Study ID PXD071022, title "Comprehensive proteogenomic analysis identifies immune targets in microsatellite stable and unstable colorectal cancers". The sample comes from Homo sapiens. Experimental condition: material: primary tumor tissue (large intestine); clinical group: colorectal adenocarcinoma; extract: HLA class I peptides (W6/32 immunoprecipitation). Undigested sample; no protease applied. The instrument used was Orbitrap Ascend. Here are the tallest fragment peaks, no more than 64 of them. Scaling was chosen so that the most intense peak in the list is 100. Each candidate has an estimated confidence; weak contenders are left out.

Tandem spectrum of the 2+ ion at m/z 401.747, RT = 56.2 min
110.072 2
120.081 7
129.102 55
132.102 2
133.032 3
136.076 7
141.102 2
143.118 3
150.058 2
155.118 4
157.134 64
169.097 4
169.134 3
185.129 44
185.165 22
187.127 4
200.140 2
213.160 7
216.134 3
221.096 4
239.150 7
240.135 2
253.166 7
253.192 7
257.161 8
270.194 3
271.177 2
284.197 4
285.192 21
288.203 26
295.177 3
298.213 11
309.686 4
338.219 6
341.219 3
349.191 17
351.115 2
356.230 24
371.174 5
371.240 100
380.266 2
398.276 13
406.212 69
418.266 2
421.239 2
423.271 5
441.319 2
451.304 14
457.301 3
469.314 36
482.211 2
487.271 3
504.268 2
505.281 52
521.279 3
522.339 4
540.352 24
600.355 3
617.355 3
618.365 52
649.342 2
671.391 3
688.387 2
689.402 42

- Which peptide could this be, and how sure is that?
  {"IALVGKAM": "99%"}

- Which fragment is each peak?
  y1 +M (150.058), y2 +A (221.096), y3 +K (349.191), y4 +G (406.212), y5 +V (505.281), y6 +L (618.365), y6 2+ (309.686), y7 +A (689.402), b2 +IA (185.129), b3 +L (298.213), a2 (157.134), int(LV-CO) (185.165), int(KA) (200.140), int(LV) (213.160), int(GKA) (257.161), int(ALV) (284.197), int(VGK) (285.192), int(ALVG) (341.219), int(VGKA) (356.230), int(LVGK) (398.276)

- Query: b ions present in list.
  b2 and b3.